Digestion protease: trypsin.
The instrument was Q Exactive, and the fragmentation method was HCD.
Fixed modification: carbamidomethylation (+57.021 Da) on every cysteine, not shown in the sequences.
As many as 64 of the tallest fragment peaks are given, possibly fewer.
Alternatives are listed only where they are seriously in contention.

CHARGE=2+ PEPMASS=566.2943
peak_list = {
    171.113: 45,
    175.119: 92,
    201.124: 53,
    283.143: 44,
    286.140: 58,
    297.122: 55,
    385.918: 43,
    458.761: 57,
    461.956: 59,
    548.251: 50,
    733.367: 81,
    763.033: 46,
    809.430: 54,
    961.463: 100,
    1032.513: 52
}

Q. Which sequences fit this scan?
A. VADIDWERK, secure

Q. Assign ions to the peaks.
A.
- 733.37: y5
- 961.46: y7
- 1032.51: y8
- 171.11: b2
- 286.14: b3

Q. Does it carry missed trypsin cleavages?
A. 1 skipped, after R8.